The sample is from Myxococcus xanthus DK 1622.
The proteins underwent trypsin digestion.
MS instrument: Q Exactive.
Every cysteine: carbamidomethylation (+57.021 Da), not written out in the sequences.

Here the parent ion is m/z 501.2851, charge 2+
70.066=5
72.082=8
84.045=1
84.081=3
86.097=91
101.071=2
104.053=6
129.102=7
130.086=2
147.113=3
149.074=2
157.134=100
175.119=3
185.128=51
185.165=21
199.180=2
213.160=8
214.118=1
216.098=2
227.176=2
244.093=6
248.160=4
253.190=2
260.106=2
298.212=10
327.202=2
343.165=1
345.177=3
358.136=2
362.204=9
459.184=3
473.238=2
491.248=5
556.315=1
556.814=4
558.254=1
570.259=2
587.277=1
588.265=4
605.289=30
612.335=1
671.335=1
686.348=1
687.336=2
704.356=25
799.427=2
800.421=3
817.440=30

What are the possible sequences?
AILVNENTK (99%)

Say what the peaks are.
72.082 is imm V | 84.045 is imm E-H2O | 84.081 is imm K-NH3 | 86.097 is imm L/I | 129.102 is y1-H2O | 130.086 is y1-NH3 | 147.113 is y1 | 157.134 is a2 | 185.128 is b2 | 185.165 is int(LV-CO) | 199.180 is int(IL-CO) | 213.160 is int(LV) | 214.118 is int(VN) | 216.098 is int(NT) | 227.176 is int(IL) | 244.093 is int(NE) | 248.160 is y2 | 298.212 is b3 | 327.202 is int(LVN) | 345.177 is y3-NH3 | 358.136 is int(NEN) | 362.204 is y3 | 459.184 is int(NENT) | 473.238 is y4-H2O | 491.248 is y4 | 587.277 is y5-H2O | 588.265 is y5-NH3 | 605.289 is y5 | 686.348 is y6-H2O | 687.336 is y6-NH3 | 704.356 is y6 | 799.427 is y7-H2O | 800.421 is y7-NH3 | 817.440 is y7

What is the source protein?
Succinate--CoA ligase [ADP-forming] subunit alpha (sucD, Q1D6I8), residues 2 to 10.

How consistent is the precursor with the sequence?
Taking 501.2849 as the calculated m/z, the error equals +0.3 ppm.